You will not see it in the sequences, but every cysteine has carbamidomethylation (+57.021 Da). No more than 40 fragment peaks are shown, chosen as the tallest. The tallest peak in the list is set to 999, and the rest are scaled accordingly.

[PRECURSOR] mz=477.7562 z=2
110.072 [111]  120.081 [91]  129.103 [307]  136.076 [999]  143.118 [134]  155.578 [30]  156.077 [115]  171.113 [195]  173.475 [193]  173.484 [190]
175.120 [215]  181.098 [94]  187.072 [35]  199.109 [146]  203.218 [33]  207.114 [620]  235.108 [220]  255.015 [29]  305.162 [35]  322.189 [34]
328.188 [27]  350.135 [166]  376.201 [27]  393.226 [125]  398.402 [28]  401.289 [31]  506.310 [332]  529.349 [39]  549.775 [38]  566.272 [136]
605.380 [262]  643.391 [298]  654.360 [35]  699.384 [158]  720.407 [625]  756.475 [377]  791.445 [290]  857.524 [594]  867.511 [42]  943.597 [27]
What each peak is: y_1 +R at 175.120, y_2 +F at 322.189, y_3 +A at 393.226, y_4 +L at 506.310, y_5 +V at 605.380, y_6 +D at 720.407, y_7 +A at 791.445, b_2 +YA at 235.108, b_3 +D at 350.135, y_2-NH3 at 305.162, y_3-NH3 at 376.201, a_2 at 207.114, internal-AD at 187.072, internal-DVL at 328.188, imm. F at 120.081, imm. Y at 136.076
Call: YADVLAFR 99%
Chemical formula: C45H67N11O12
Error: +0.8 ppm
Share of listed intensity explained: 55%
Bond coverage: 7 of 7
Taxon: Nitratidesulfovibrio vulgaris
Measured neutral mass: 953.498 Da
Stretches of unproven order: none
Likely co-fragmented peptide: PTINQLIR, 2+, precursor 477.79. Ions: b_2 at 199.109, y_3 at 401.289, y_4 at 529.349, y_5 at 643.391, y_6 at 756.475, y_7 at 857.524

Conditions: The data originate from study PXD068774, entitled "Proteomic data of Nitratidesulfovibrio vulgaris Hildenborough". The origin of the sample is Nitratidesulfovibrio vulgaris str. Hildenborough. Experimental condition: strain: Hildenborough DSM 644; material: whole cell pellet; treatment: no sulfamethoxazole; dose: 0 µM; medium: hydrogen, acetate, sulfate; time: day 31, late stationary phase; extract: tryptic digest of crude extract. Protein digestion was performed with trypsin. MS/MS on Orbitrap Fusion, fragmentation by HCD.